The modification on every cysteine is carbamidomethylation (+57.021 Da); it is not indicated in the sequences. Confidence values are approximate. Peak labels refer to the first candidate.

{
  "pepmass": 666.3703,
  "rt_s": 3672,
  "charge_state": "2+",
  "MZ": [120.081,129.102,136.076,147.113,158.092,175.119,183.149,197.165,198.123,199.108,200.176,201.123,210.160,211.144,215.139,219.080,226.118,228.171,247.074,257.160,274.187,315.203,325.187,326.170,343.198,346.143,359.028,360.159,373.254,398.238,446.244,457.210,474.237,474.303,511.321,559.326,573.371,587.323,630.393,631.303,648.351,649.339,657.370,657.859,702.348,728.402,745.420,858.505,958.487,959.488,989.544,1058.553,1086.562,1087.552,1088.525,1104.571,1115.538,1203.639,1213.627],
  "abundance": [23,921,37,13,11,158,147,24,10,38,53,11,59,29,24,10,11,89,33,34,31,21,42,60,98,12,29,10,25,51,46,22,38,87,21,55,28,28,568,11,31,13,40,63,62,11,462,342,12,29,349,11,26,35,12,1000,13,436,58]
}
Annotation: 158.092: y1-NH3; 175.119: y1; 200.176: a2; 201.123: internal-VT; 210.160: b2-H2O; 211.144: b2-NH3; 219.080: internal-DM-CO; 228.171: b2; 247.074: internal-DM; 257.160: y2-NH3; 274.187: y2; 315.203: a3; 325.187: b3-H2O; 326.170: b3-NH3; 343.198: b3; 346.143: internal-VDM; 360.159: internal-DML; 373.254: y3; 446.244: a4; 457.210: b4-NH3; 474.237: b4; 474.303: y4; 559.326: a5; 573.371: y5; 587.323: b5; 630.393: y6; 657.370: parent-H2O(2+); 657.859: parent-NH3(2+); 702.348: b6; 745.420: y7; 858.505: y8; 959.488: b9; 989.544: y9; 1058.553: b10; 1086.562: y10-H2O; 1087.552: y10-NH3; 1104.571: y10; 1203.639: y11
Possible sequences:
* KVDMLDGVTVVR (prob. 0.99)
Mods: none; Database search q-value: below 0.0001; Observed mass: 1330.726 Da; Stretches of unproven order: none

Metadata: Source species: Solanum lycopersicum. Proteins were subjected to digestion with trypsin. Instrument = Q Exactive.